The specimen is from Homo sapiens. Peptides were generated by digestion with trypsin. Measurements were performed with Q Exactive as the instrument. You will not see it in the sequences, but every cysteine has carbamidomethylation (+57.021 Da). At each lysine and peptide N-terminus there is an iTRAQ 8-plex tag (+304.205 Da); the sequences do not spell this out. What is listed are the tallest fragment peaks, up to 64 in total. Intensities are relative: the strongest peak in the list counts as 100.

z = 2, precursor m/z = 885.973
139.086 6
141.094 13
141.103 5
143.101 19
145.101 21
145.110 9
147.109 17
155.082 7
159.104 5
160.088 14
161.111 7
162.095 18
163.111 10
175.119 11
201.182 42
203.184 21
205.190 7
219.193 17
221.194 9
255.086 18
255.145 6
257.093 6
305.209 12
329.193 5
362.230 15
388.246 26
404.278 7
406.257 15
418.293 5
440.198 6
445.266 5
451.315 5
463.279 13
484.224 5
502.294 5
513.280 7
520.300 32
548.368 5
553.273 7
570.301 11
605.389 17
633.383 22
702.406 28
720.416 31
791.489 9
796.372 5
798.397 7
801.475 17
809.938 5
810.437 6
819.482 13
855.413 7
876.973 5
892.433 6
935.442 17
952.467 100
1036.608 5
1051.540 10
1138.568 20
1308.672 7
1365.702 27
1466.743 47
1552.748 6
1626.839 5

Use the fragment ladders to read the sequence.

A precursor at m/z 885.973 with charge 2+ means a neutral mass of 1769.931 Da.

y ions read from the C-terminal end; the starting point is water plus a proton (19.018):
y1 175.119: +156.101 = R
y3 329.193: +154.074 = tentatively G + P, order unknown
y5 513.280: +184.087 = tentatively P + S, order unknown
y6 570.301: +57.021 = G
y8 798.397: +228.096 = tentatively D + L/I, or E + V, or M + P, or N + N, order unknown
y9 855.413: +57.016 = G
y10 952.467: +97.054 = P
y11 1051.540: +99.073 = V
y12 1138.568: +87.028 = S
y14 1308.672: +170.104 = tentatively A + V, or G + L/I, order unknown
y15 1365.702: +57.030 = G
Spacing between the final y ion and MH+: 405.24 = T with the terminal +304.21

b ions read from the N-terminal end; the starting point is a proton (1.007):
b1 406.257: +405.250 = T with the terminal +304.21
b2 463.279: +57.022 = G
b3 520.300: +57.021 = G
b4 633.383: +113.083 = L/I
b5 720.416: +87.033 = S
b6 819.482: +99.066 = V

Putting the steps together: TGGLSVPG[228.096 Da]G[184.087 Da][154.074 Da]R. This is not a full sequence. Each L may be isoleucine.

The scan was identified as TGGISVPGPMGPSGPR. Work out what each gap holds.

PM accounts for the 228.096 gap (calc. 228.093).
PS accounts for the 184.087 gap (calc. 184.085).
GP accounts for the 154.074 gap (calc. 154.074).
Its calculated mass is 1769.940 Da, and the precursor gives 1769.931.

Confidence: 99%
Labelled peaks: 175.119 [y1] | 329.193 [y3] | 513.280 [y5] | 570.301 [y6] | 798.397 [y8] | 855.413 [y9] | 952.467 [y10] | 1051.540 [y11] | 1138.568 [y12] | 1308.672 [y14] | 1365.702 [y15] | 406.257 [b1] | 463.279 [b2] | 520.300 [b3] | 633.383 [b4] | 720.416 [b5] | 819.482 [b6] | 255.145 [y2-NH3] | 553.273 [y6-NH3] | 935.442 [y10-NH3] | 445.266 [b2-H2O] | 502.294 [b3-H2O] | 702.406 [b5-H2O] | 801.475 [b6-H2O] | 605.389 [a4] | 791.489 [a6] | 876.973 [prec-H2O++] | 155.082 [internal-PG] | 440.198 [internal-PGPMG]